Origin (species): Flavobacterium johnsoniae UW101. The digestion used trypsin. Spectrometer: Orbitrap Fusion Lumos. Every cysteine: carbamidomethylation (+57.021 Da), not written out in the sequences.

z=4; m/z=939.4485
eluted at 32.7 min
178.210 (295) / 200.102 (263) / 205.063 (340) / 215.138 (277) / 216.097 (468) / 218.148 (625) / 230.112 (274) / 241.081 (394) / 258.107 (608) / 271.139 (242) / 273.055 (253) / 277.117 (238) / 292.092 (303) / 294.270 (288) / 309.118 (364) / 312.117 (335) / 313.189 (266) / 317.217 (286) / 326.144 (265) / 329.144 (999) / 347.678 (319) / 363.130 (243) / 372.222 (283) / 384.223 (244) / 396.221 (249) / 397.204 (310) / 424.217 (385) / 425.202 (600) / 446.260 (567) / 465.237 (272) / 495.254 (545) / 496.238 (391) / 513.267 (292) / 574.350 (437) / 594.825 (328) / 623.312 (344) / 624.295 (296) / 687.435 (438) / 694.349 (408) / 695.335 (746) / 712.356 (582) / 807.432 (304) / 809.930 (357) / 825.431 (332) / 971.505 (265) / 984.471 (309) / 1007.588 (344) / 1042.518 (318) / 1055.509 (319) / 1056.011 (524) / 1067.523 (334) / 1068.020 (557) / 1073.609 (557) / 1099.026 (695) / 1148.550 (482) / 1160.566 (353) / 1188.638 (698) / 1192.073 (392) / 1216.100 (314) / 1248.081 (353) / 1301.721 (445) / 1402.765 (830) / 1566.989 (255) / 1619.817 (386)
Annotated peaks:
* 200.102 = int AQ
* 205.063 = int GM(ox)
* 215.138 = int TI
* 216.097 = int SQ
* 218.148 = y2
* 230.112 = a2
* 241.081 = b2-NH3
* 258.107 = b2
* 271.139 = int AQA
* 292.092 = int GM(ox)S
* 312.117 = b3-NH3
* 317.217 = y3
* 329.144 = b3
* 363.130 = int M(ox)SQ
* 384.223 = int ALAQ
* 424.217 = b4-H2O
* 425.202 = b4-NH3
* 446.260 = y4
* 495.254 = b5-H2O
* 496.238 = b5-NH3
* 513.267 = b5
* 574.350 = y5
* 594.825 = y10²⁺
* 623.312 = b6-H2O
* 624.295 = b6-NH3
* 687.435 = y6
* 694.349 = b7-H2O
* 695.335 = b7-NH3
* 712.356 = b7
* 807.432 = b8-H2O
* 809.930 = y14²⁺
* 825.431 = b8
* 1055.509 = y18²⁺
* 1056.011 = y18²⁺+i
* 1073.609 = y9
* 1099.026 = y19²⁺
* 1148.550 = y20²⁺
* 1188.638 = y10
* 1192.073 = y21²⁺
* 1301.721 = y11
* 1402.765 = y12
Proposed peptide: QEALAQALGM(ox)SQQSVSTM(ox)ENSETIDEEKLKEVAK
Match probability: 99%
Alternatives: nothing close
Mods: oxidation on M10 and oxidation on M18
Chemical formula: C154H260N42O62S2
Mass error: -7.3 ppm
Share of listed intensity explained: 72%
Cleavages seen: 19 of 33
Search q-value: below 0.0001
Protein: Transcriptional regulator, XRE family (Fjoh_1284, A5FKF6)
Residues: 25-58
Taxon: Flavobacterium johnsoniae
Observed mass: 3753.765 Da